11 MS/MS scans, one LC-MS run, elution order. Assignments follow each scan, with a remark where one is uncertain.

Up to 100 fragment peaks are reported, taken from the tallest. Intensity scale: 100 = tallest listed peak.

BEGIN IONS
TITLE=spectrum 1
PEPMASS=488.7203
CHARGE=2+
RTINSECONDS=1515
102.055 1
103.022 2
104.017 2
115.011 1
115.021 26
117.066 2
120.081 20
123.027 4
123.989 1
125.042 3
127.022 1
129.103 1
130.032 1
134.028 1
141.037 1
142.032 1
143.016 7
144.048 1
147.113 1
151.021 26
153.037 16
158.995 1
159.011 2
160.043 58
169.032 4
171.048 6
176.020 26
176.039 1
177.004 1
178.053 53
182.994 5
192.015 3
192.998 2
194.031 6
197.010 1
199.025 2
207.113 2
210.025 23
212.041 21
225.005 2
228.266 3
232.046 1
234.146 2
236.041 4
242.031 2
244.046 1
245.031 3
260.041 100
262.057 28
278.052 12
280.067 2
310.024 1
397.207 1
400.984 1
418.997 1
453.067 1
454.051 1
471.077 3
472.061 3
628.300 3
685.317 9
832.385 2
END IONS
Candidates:
#1 GSFGGSSYSK, leaning, 80%
#2 other, doubtful, 20%
Ion assignments:
117.066 → a2
120.081 → imm. F
129.103 → y1-H2O
147.113 → y1
234.146 → y2
397.207 → y3
628.300 → y6
685.317 → y7
832.385 → y8

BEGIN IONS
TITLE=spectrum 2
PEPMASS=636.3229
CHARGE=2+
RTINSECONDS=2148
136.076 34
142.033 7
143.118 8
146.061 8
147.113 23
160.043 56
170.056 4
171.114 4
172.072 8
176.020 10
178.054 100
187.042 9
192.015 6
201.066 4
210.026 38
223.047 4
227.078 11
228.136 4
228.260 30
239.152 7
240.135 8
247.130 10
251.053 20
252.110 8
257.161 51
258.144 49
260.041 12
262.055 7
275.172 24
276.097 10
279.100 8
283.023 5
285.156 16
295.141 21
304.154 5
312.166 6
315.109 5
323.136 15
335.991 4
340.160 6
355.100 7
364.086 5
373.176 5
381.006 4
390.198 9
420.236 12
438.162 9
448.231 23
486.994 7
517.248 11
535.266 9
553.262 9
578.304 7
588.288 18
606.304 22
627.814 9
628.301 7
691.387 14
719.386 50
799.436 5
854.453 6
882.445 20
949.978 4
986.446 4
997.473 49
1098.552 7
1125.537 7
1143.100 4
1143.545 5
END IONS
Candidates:
#1 H(cam)GPVSAIYDQK, tentative, 40%
#2 (cam)-HGPVSAIYDQK, doubtful, 30%
#3 other, doubtful, 30%
Too few site-determining ions to place the modification firmly.
Ion assignments, taking the likeliest candidate:
136.076 → imm. Y
147.113 → y1
252.110 → b2
257.161 → y2-H2O
258.144 → y2-NH3
275.172 → y2
373.176 → y3-NH3
390.198 → y3
420.236 → a4
448.231 → b4
517.248 → b5-H2O
535.266 → b5
553.262 → y4
578.304 → a6
588.288 → b6-H2O
606.304 → b6
627.814 → precursor-NH3²⁺
691.387 → a7
719.386 → b7
854.453 → a8
882.445 → b8
997.473 → b9
1125.537 → b10

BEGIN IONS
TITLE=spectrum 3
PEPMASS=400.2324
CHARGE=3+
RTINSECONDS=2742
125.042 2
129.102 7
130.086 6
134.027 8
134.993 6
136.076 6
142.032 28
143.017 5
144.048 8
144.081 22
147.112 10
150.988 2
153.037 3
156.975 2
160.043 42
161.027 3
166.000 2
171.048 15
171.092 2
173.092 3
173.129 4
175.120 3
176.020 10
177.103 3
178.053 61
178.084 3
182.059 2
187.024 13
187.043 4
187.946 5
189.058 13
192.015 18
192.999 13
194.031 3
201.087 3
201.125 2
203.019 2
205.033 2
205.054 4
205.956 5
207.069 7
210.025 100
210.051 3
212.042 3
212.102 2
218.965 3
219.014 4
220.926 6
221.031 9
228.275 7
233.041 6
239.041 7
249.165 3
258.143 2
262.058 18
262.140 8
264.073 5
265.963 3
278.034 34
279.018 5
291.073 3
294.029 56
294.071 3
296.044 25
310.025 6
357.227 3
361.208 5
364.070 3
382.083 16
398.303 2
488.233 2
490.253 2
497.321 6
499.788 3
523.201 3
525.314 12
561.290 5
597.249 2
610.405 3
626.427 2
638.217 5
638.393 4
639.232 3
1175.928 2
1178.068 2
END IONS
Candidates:
#1 SLRPALAEVDK, fairly confident, 90%
Explained intensity: 11%
Stretches of unproven order: S1-L2, P4-A5
Ion assignments:
129.102 → y1-H2O
130.086 → y1-NH3
147.112 → y1
173.129 → a2
201.125 → b2
262.140 → y2
357.227 → b3
361.208 → y3
490.253 → y4
497.321 → a5
499.788 → y9²⁺
525.314 → b5
561.290 → y5
610.405 → a6
638.393 → b6

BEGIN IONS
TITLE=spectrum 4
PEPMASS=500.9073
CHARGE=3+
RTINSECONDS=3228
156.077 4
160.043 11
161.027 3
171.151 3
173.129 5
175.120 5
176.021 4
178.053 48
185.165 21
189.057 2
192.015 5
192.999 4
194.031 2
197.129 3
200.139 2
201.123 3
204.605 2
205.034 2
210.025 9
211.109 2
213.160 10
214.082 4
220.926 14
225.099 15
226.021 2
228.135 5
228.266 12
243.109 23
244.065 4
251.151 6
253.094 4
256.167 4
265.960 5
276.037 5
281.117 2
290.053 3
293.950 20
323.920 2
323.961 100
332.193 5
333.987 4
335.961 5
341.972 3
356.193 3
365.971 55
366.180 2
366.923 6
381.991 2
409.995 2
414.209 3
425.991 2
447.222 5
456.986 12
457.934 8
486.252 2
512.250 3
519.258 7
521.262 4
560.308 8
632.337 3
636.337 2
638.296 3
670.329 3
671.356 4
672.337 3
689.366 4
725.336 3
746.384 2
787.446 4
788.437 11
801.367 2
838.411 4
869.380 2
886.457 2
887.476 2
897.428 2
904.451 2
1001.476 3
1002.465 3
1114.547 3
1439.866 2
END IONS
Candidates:
#1 GSSLDHSANLYLHS, fairly confident, 90%
Explained intensity: 12%
Stretches of unproven order: G1-D5, S7-A8, H13-S14
Ion assignments:
214.082 → b3-H2O
225.099 → y2-H2O
243.109 → y2
356.193 → y3
512.250 → y9-H2O²⁺
519.258 → y4
521.262 → y9²⁺
632.337 → y5
746.384 → y6
869.380 → b9
904.451 → y8

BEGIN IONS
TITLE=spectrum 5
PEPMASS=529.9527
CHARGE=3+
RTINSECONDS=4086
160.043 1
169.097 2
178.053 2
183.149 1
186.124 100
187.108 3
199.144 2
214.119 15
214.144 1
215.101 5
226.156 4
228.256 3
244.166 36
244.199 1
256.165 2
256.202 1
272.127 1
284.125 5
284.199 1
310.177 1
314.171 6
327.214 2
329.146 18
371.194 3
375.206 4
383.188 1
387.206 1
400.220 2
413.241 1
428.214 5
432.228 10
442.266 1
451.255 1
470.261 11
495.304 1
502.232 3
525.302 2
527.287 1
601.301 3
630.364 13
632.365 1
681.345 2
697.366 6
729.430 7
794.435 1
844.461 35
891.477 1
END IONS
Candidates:
#1 (cam)-RLPASDPILEEYK, tentative, 40%
#2 other, tentative, 60%
Ion assignments:
310.177 → y2
327.214 → b2
495.304 → b4
681.345 → y5
697.366 → b6
794.435 → y6
891.477 → y7

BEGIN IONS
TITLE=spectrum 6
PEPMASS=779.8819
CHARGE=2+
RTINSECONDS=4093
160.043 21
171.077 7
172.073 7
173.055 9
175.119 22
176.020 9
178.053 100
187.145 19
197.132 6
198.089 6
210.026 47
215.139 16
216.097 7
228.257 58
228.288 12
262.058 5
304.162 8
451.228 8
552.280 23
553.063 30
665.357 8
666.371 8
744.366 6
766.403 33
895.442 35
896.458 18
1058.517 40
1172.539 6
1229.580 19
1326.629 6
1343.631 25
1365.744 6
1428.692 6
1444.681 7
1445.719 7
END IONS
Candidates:
#1 ITNGNYETLTFER isolated at M+1, confident, 99%
Explained intensity: 45%
Stretches of unproven order: none
Ion assignments:
172.073 → internal NG
175.119 → y1
187.145 → a2
197.132 → b2-H2O
198.089 → internal TN-H2O
215.139 → b2
216.097 → internal TN
304.162 → y2
451.228 → y3
552.280 → y4
665.357 → y5
766.403 → y6
895.442 → y7
1058.517 → y8
1172.539 → y9
1229.580 → y10
1343.631 → y11
1444.681 → y12

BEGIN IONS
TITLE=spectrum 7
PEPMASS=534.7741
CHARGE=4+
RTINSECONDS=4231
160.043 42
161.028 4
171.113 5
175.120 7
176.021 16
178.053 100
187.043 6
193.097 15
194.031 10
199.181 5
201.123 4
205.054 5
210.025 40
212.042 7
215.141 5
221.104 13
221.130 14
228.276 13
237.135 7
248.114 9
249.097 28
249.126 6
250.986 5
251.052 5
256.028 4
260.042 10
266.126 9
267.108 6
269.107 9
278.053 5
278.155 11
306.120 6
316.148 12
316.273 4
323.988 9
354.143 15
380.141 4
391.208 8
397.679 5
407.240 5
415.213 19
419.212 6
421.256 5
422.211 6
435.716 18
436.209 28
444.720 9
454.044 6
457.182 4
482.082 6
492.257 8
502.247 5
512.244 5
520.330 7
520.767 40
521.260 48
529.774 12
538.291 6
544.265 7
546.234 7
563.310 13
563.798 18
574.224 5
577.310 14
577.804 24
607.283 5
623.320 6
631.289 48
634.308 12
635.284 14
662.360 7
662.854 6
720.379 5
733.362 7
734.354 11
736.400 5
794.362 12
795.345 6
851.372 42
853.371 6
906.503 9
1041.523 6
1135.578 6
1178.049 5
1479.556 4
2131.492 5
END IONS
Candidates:
#1 QHGITDVHIGLIGYAEHM(ox)K isolated at M+1, fairly confident, 90%
Explained intensity: 44%
Stretches of unproven order: Q1-H2, G3-H8, I9-G10, A15-K19
Ion assignments:
171.113 → internal GI
215.141 → internal IT
237.135 → internal VH
248.114 → b2-H2O
249.097 → b2-NH3
266.126 → b2
267.108 → internal EH
306.120 → b3-NH3
316.148 → y5²⁺
391.208 → b11³⁺
397.679 → y6²⁺
407.240 → internal VHIG
421.256 → internal HIGL
435.716 → b8-H2O²⁺
436.209 → b8-NH3²⁺
444.720 → b8²⁺
492.257 → b9-H2O²⁺
520.767 → b10-H2O²⁺
521.260 → b10-NH3²⁺
529.774 → b10²⁺
577.310 → b11-H2O²⁺
577.804 → b11-NH3²⁺
631.289 → y5
635.284 → b6-NH3
662.360 → b13-H2O²⁺
662.854 → b13-NH3²⁺
733.362 → b7-H2O
734.354 → b7-NH3
794.362 → y6
851.372 → y7
1041.523 → b10-NH3

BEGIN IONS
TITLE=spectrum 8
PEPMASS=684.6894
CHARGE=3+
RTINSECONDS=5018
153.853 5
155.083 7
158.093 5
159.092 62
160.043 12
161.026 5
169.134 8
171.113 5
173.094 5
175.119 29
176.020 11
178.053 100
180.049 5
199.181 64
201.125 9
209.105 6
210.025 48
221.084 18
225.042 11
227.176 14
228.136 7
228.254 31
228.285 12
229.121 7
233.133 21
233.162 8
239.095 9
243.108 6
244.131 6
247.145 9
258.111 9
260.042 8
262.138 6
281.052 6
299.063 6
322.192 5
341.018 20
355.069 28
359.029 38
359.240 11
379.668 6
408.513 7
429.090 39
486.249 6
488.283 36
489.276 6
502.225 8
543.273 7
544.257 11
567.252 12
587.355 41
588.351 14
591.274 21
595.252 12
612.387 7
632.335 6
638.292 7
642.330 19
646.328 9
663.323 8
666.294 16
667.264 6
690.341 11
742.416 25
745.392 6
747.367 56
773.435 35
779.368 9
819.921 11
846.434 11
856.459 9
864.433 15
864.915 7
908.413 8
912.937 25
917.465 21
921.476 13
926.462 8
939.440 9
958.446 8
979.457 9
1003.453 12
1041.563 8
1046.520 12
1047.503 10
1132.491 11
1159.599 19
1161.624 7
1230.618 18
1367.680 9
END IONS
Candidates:
#1 LIGEAEAHALEAVGVSEAER isolated at M+1, confident, 99%
Explained intensity: 25%
Stretches of unproven order: G3-E4, A5-A7, S16-E19
Ion assignments:
158.093 → y1-NH3
175.119 → y1
199.181 → a2
227.176 → b2
228.136 → internal AVG
244.131 → internal GVS
258.111 → internal GEA
591.274 → y5
690.341 → y6
747.367 → y7
819.921 → y16²⁺
846.434 → y8
912.937 → y18²⁺
917.465 → y9
1046.520 → y10
1159.599 → y11
1230.618 → y12
1367.680 → y13

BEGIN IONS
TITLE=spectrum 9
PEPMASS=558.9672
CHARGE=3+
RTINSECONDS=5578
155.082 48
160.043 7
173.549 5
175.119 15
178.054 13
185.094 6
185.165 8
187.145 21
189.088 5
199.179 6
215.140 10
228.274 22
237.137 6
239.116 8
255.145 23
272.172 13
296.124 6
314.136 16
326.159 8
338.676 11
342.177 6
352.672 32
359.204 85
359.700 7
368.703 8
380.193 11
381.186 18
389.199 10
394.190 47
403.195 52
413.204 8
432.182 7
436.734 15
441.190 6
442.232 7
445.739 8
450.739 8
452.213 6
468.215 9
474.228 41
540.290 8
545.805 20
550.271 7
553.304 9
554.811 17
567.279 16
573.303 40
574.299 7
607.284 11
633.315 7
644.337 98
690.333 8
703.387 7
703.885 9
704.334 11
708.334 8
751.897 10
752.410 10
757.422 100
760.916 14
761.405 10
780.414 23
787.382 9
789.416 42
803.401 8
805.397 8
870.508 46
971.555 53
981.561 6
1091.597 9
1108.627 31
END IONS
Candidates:
#1 PGPSEVHTILAVDSPR, confident, 99%
Explained intensity: 78%
Stretches of unproven order: P3-E5
Ion assignments:
155.082 → b2
175.119 → y1
185.094 → internal PS
187.145 → internal TI-CO
215.140 → internal TI
237.137 → internal VH
239.116 → internal HT
255.145 → y2-NH3
272.172 → y2
296.124 → internal PSE-H2O
314.136 → internal PSE
342.177 → y3-NH3
352.672 → b7²⁺
359.204 → y3
394.190 → b8-H2O²⁺
403.195 → b8²⁺
413.204 → internal PSEV
450.739 → b9-H2O²⁺
468.215 → b5
474.228 → y4
545.805 → y10-H2O²⁺
554.811 → y10²⁺
567.279 → b6
573.303 → y5
644.337 → y6
703.387 → y13-H2O²⁺
703.885 → y13-H2O²⁺+i
704.334 → b7
751.897 → y14-H2O²⁺
757.422 → y7
760.916 → y14²⁺
780.414 → y15-H2O²⁺
787.382 → b8-H2O
789.416 → y15²⁺
805.397 → b8
870.508 → y8
971.555 → y9
1091.597 → y10-NH3
1108.627 → y10

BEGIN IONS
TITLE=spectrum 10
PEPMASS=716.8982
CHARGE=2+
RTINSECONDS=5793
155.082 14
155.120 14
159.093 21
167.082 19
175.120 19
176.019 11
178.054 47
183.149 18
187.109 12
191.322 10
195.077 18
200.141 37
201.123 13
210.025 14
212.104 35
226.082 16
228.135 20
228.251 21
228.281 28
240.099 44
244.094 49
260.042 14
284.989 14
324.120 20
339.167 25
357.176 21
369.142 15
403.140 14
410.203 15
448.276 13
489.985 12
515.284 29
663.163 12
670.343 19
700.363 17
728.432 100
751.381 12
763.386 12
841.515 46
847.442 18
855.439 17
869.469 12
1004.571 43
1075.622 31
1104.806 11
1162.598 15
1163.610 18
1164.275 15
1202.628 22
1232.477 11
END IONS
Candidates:
#1 ENLAYLPIETIR isolated at M+1, confident, 99%
Explained intensity: 33%
Stretches of unproven order: E1-N2, P7-I11
Ion assignments:
175.120 → y1
226.082 → b2-H2O
244.094 → b2
339.167 → b3-H2O
357.176 → b3
410.203 → b4-H2O
728.432 → y6
841.515 → y7
1004.571 → y8
1075.622 → y9

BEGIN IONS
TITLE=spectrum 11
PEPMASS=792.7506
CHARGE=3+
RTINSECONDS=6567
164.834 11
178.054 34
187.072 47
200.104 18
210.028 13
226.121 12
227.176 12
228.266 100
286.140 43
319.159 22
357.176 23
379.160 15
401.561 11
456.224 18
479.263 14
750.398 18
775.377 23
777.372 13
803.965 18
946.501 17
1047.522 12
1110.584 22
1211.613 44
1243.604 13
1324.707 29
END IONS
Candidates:
#1 DAVAQAGTGPALLTIQNWLHN(deam)GK, fairly confident, 85%
#2 other, doubtful, 15%
Explained intensity: 49%
Stretches of unproven order: D1-A2, A6-L12, I15-L19, N21-K23
Ion assignments:
187.072 → b2
200.104 → internal AQ
227.176 → internal LL
286.140 → b3
319.159 → y3
357.176 → b4
456.224 → y4
946.501 → y18²⁺
1110.584 → y9
1211.613 → y10
1324.707 → y11

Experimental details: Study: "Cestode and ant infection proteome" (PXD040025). Organism(s): Temnothorax nylanderi. Proteins were cut into peptides with trypsin. For these measurements the instrument was Q Exactive HF and fragmentation was done by HCD.